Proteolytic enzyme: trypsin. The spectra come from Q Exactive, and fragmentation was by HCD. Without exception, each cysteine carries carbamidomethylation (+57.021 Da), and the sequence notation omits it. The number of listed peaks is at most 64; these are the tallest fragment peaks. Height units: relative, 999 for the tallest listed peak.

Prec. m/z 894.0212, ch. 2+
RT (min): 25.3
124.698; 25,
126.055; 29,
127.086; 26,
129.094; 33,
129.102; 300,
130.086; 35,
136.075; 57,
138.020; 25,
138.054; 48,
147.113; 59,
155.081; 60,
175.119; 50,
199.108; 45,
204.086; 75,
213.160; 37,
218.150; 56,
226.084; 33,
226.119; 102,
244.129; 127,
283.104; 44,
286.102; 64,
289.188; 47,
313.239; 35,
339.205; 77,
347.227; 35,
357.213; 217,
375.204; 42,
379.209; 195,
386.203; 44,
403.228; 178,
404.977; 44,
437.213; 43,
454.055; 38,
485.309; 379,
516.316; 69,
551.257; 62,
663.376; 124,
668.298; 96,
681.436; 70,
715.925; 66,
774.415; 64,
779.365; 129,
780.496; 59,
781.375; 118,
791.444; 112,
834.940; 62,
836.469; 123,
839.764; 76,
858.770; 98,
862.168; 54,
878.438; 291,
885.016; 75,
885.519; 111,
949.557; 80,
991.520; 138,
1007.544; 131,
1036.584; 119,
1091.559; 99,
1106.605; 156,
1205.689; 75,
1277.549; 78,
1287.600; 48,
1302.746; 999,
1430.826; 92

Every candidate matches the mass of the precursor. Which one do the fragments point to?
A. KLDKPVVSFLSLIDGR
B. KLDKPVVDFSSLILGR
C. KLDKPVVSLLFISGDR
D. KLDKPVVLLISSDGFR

Candidate D.

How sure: 95%
Matched peaks:
mz,ion
175.119,y1
213.160,VL internal
244.129,DK internal
339.205,b3-H2O
357.213,b3
379.209,y3
485.309,b4
668.298,y6
681.436,b6
715.925,y13++
780.496,b7
781.375,y7
885.016,parent-H2O++
885.519,parent-NH3++
1007.544,y9
1106.605,y10
1205.689,y11
1302.746,y12
1430.826,y13